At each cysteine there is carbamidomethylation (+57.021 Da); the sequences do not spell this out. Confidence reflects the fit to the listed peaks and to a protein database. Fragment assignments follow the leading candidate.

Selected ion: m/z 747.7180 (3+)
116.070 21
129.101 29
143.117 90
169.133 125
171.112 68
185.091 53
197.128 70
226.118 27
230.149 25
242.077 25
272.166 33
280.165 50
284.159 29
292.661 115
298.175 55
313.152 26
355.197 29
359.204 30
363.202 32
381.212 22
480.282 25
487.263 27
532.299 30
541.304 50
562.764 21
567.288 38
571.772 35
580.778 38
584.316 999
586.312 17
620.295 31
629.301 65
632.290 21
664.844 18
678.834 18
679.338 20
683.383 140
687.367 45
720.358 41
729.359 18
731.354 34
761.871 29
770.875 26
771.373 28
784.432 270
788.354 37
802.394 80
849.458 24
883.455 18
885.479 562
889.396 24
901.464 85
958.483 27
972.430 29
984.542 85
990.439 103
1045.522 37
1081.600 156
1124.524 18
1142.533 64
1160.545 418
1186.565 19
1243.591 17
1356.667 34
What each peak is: y3 = 359.204; y4 = 487.263; y5 = 584.316; y5 2+ = 292.661; y6 = 683.383; y7 = 784.432; y8 = 885.479; y9 = 984.542; y10 = 1081.600; y10 2+ = 541.304; b2 = 171.112; b7 = 687.367; b8 = 802.394; b9 = 901.464; b10 = 958.483; b11 = 1045.522; b12 = 1160.545; b12 2+ = 580.778; b13 2+ = 629.301; b14 = 1356.667; b14 2+ = 678.834; b15 2+ = 729.359; y5-NH3 = 567.288; y10-H2O 2+ = 532.299; b4-H2O = 355.197; b9-H2O = 883.455; b12-H2O = 1142.533; b12-H2O 2+ = 571.772; b13-H2O 2+ = 620.295; b15-H2O 2+ = 720.358; b16-H2O 2+ = 770.875; b16-NH3 2+ = 771.373; a2 = 143.117; internal PV-CO = 169.133; internal SP = 185.091; internal PV = 197.128; internal PQ = 226.118; internal TK = 230.149; internal PVT-H2O = 280.165; internal PVT = 298.175; internal PQS = 313.152; b14 2+ isotope = 679.338
Proposed sequence: AVTTKGEDVGSDPVTTVPQSPR [99%]
Molecular formula: C94H157N27O36
Calculated monoisotopic mass: 2240.1285 Da
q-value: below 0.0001
Protein's organism: Toxoplasma gondii
Observed mass: 2240.132 Da

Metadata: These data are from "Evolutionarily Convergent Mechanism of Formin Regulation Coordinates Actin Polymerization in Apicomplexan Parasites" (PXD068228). The sample is from Toxoplasma gondii ME49. Sample details: strain: ME49; extract: in-gel tryptic digest. Proteins were proteolysed with trypsin. Recorded on Orbitrap Eclipse.